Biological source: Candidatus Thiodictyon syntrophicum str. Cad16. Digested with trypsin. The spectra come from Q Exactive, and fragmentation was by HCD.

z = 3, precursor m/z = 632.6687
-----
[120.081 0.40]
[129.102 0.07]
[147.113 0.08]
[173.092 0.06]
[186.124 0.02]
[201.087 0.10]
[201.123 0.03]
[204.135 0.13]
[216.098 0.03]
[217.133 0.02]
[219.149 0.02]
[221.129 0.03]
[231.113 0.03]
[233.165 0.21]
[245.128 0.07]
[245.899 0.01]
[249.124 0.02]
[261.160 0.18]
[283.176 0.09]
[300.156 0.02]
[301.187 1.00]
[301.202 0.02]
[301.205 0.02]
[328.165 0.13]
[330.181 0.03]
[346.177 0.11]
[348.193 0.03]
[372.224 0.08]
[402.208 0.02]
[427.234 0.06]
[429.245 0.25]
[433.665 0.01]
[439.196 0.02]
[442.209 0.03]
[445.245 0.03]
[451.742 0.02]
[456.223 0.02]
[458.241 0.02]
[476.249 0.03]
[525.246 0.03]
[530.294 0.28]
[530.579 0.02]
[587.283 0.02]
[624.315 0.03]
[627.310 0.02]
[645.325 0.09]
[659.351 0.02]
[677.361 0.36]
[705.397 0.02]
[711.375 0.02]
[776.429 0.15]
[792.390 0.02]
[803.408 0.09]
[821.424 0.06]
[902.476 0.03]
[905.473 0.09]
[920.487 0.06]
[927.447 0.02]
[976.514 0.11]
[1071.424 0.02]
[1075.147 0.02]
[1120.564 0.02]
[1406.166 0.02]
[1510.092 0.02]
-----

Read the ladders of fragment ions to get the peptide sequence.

Charge 3+ and m/z 632.6687 put the neutral mass of the precursor at 1894.984 Da.

y series, reading in from the C-terminus, initial value water plus a proton (19.018):
y1 147.113: +128.095 = K
y2 204.135: +57.022 = G
y3 301.187: +97.052 = P
y4 372.224: +71.037 = A
y5 429.245: +57.021 = G
y6 530.294: +101.049 = T
y7 677.361: +147.067 = F
y8 776.429: +99.068 = V
y9 905.473: +129.044 = E
y10 976.514: +71.041 = A
Whole peptide (MH+) minus the last y ion: 919.48 = unidentified residues

With a proton (1.007) as the starting point, the b ladder from the N-terminus reads:
b2 261.160: +260.153 = maybe F + L/I; order not shown
b3 348.193: +87.033 = S
b4 476.249: +128.056 = Q
b 821.424: +345.175 = unidentified residues
b 920.487: +99.063 = V
b 1120.564: +200.077 = maybe A + E, or C + P; order not shown

These singly charged ions give only part of the sequence: [gap 260.153]SQ[gap 345.175]VAEVFTGAPGK.

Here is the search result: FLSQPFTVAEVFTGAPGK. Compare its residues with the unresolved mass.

Gap 260.153 -> FL (260.152)
Gap 345.175 -> PFT (345.169)
Peptide mass: 1894.983 Da (calculated).

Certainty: 99%
Identified fragments:
- 147.113: y1
- 204.135: y2
- 301.187: y3
- 372.224: y4
- 429.245: y5
- 530.294: y6
- 677.361: y7
- 776.429: y8
- 905.473: y9
- 976.514: y10
- 261.160: b2
- 348.193: b3
- 476.249: b4
- 821.424: b7
- 920.487: b8
- 1120.564: b10
- 129.102: y1-H2O
- 186.124: y2-H2O
- 283.176: y3-H2O
- 659.351: y7-H2O
- 330.181: b3-H2O
- 458.241: b4-H2O
- 803.408: b7-H2O
- 902.476: b8-H2O
- 233.165: a2
- 173.092: AE-CO internal
- 201.087: AE internal
- 201.123: LS internal
- 216.098: SQ internal
- 217.133: PF-CO internal
- 221.129: FT-CO internal
- 231.113: FT-H2O internal
- 245.128: PF internal
- 249.124: FT internal
- 300.156: VAE internal
- 328.165: PFT-H2O internal
- 346.177: PFT internal
- 445.245: PFTV internal
- 645.325: PFTVAE internal
- 120.081: immonium F